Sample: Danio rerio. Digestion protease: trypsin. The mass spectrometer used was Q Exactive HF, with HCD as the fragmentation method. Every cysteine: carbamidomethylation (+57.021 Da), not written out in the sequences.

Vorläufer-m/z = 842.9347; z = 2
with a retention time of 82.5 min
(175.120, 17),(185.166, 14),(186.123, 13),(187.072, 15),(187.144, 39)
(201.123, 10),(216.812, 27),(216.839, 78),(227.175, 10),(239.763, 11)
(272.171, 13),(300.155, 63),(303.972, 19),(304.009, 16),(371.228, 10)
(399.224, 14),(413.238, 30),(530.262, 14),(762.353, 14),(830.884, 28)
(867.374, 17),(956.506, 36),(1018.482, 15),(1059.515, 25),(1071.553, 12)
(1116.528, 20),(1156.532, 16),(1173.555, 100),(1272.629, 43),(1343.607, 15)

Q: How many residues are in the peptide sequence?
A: 16 residues.

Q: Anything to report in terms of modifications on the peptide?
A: Nope.

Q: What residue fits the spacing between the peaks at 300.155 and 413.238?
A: Gap of 113.083 observed, consistent with residue mass 113.084 for leucine or isoleucine (L/I).

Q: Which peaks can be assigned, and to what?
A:
530.262 y(4)
762.353 y(6) +TM
1059.515 y(9) +PSI
1116.528 y(10) +G
1173.555 y(11) +G
1272.629 y(12) +V
187.072 b(2) +GE
300.155 b(3) +I
413.238 b(4) +L
1156.532 y(11)-17
201.123 int SI
227.175 int IL
399.224 int PSIT

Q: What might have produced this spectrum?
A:
#1 GEILVGGPSITMGYYK: confident

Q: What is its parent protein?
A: long-chain-fatty-acid--CoA ligase (acsl3a, Q1LVA8), residues 519 to 534.

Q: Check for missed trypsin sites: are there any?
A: Zero missed sites.

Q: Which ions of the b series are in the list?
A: b2, b3 and b4.